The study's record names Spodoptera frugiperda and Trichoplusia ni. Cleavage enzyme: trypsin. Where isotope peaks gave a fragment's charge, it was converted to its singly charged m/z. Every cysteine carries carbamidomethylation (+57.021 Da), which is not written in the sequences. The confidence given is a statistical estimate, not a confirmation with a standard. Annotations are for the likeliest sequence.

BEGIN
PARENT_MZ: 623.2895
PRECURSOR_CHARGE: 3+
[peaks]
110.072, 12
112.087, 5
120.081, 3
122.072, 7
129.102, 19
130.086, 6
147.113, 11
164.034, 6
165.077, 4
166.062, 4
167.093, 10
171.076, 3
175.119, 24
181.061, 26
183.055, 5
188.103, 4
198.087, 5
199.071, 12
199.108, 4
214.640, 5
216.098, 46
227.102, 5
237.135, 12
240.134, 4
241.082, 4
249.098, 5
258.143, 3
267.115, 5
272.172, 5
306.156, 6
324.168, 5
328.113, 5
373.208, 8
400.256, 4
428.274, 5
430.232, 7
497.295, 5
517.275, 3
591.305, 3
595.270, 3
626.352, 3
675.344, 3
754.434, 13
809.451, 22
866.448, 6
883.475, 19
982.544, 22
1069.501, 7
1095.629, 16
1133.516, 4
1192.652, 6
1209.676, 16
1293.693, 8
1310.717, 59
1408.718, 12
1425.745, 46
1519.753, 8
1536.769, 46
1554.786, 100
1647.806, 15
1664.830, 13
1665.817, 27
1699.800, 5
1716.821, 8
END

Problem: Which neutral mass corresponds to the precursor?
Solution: 1866.847 Da, calculated as (m/z − 1.00728) × 3.

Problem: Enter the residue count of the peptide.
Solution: It contains 15 residues.

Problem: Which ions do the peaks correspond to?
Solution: 112.09 = imm(R-NH3); 175.12 = y1; 188.10 = a2; 198.09 = b2-H2O; 199.07 = b2-NH3; 214.64 = y3 2+; 216.10 = b2; 240.13 = internal-EK-H2O; 258.14 = internal-EK; 328.11 = b3-NH3; 428.27 = y3; 497.30 = y4-H3PO4; 595.27 = y4; 754.43 = y6-H3PO4; 883.48 = y7-H3PO4; 982.54 = y8-H3PO4; 1095.63 = y9-H3PO4; 1209.68 = y10-H3PO4; 1310.72 = y11-H3PO4; 1425.75 = y12-H3PO4; 1554.79 = y13-H3PO4

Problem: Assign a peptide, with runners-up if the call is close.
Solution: SQEDTNLVEKES[+79.9663]PRR
Assignment confidence: 99%

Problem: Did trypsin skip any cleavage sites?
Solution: Missed after K10 and R14; count 2.

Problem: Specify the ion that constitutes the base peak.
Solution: That's y13-H3PO4 at m/z 1554.786, in other words the last 13 residues (EDTNLVEKESPRR), charge 1+ after loss of phosphoric acid.